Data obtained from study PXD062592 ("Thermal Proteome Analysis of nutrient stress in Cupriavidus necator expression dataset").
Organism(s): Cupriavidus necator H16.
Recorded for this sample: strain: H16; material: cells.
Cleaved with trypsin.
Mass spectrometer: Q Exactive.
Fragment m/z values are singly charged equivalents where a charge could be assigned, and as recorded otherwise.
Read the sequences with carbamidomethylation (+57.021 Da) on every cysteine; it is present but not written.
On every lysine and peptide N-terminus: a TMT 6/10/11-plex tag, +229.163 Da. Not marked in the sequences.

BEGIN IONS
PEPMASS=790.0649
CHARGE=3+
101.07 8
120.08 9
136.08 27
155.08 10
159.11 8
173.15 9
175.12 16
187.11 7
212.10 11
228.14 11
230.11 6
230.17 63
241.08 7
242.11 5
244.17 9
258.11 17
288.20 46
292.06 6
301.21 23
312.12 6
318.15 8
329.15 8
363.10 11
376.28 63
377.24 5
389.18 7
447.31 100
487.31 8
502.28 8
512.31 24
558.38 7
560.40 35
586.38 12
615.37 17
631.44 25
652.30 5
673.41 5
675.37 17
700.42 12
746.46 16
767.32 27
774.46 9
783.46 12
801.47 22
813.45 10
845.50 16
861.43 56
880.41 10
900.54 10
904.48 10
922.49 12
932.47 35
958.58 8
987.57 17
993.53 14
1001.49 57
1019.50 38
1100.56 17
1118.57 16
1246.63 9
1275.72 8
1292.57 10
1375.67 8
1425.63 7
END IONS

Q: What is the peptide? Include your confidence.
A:
1. APNYDAASVQEACDAISK (very high, 99%)

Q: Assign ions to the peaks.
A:
101.07  immonium Q
136.08  immonium Y
212.10  int. AAS-H2O
230.11  int. AAS
230.17  cleaved tag
258.11  int. DAA
301.21  b1
329.15  int. QEA
376.28  y1
512.31  b3
558.38  y3-H2O
675.37  b4
861.43  b6
904.48  y6-H2O
922.49  y6
932.47  b7
993.53  y7
1001.49  b8-H2O
1019.50  b8
1100.56  b9-H2O
1118.57  b9
1246.63  b10
1375.67  b11